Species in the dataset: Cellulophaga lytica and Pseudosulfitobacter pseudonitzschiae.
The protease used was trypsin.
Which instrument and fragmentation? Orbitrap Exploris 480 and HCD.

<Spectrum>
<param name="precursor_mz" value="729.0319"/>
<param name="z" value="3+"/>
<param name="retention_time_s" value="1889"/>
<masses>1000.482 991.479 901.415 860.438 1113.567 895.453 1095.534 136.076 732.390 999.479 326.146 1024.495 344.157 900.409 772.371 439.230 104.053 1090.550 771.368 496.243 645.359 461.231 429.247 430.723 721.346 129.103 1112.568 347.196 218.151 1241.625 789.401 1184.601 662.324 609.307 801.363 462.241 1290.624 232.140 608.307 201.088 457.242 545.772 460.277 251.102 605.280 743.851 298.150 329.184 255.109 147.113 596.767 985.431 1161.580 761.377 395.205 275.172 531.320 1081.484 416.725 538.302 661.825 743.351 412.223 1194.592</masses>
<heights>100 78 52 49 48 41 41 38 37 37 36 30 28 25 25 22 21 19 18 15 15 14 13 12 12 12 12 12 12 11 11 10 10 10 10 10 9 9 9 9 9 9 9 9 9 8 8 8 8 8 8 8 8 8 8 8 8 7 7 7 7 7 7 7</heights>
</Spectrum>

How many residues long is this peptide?
The peptide is 20 residues long.

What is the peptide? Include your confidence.
1. VNNHPNLAMVAEYSNAIEAK (very high)

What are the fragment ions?
* 147.113 = y1
* 218.151 = y2
* 347.196 = y3
* 460.277 = y4
* 531.320 = y5
* 645.359 = y6
* 732.390 = y7
* 895.453 = y8
* 1024.495 = y9
* 1095.534 = y10
* 1194.592 = y11
* 789.401 = b7
* 395.205 = b7²⁺
* 860.438 = b8
* 430.723 = b8²⁺
* 991.479 = b9
* 496.243 = b9²⁺
* 1090.550 = b10
* 545.772 = b10²⁺
* 1161.580 = b11
* 1290.624 = b12
* 129.103 = y1-H2O
* 329.184 = y3-H2O
* 439.230 = y8-H2O²⁺
* 772.371 = b7-NH3
* 201.088 = internal-AE
* 251.102 = internal-YS
* 104.053 = imm(M)
* 136.076 = imm(Y)

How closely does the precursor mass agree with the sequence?
The deviation from the calculated m/z of 729.0284 is +4.8 ppm.

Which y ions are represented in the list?
y1, y2, y3, y4, y5, y6, y7, y8, y9, y10 and y11.

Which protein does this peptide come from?
Two component transcriptional regulator, LytTR family (Celly_0312, F0RHN8, Cellulophaga lytica), residues 22 to 41.

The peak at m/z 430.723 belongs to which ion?
The peak at m/z 430.723 is the ion b8²⁺, which here means the first 8 residues (VNNHPNLA), charge 2+.